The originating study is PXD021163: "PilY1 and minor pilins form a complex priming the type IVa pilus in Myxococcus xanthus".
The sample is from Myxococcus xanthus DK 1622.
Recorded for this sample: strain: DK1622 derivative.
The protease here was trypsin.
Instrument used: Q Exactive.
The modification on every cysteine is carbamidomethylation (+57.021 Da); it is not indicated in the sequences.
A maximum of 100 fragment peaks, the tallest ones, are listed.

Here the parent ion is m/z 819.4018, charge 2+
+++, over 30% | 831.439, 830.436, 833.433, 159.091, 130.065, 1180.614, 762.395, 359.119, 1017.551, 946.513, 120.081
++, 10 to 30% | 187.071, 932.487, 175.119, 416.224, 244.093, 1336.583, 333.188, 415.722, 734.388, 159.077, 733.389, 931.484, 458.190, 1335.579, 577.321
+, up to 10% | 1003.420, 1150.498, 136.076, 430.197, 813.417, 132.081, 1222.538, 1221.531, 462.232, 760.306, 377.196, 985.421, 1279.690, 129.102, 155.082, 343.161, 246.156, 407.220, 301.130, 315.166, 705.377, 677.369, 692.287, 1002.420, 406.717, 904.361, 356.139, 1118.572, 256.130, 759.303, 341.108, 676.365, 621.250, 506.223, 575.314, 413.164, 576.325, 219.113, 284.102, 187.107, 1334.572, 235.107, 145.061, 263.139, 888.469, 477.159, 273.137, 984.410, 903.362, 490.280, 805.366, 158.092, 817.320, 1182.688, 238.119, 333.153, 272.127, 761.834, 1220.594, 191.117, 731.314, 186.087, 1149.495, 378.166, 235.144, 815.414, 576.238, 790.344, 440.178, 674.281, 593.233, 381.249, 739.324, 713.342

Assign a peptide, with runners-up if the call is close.
DAGDVYALAGQSLMAR
Match confidence: near certain

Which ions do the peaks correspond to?
136.076 imm Y | 158.092 y1-NH3 | 159.077 a2 | 175.119 y1 | 187.071 b2 | 244.093 b3 | 246.156 y2 | 341.108 b4-H2O | 343.161 internal-AGDV | 359.119 b4 | 377.196 y3 | 378.166 internal-DVY | 440.178 b5-H2O | 458.190 b5 | 490.280 y4 | 621.250 b6 | 674.281 b7-H2O | 692.287 b7 | 705.377 y6 | 762.395 y7 | 805.366 b8 | 815.414 y8-H2O | 833.433 y8 | 946.513 y9 | 1017.551 y10 | 1180.614 y11 | 1279.690 y12

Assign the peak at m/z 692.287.
Ion b7 is the peak at m/z 692.287: the first 7 residues (DAGDVYA), charge 1+.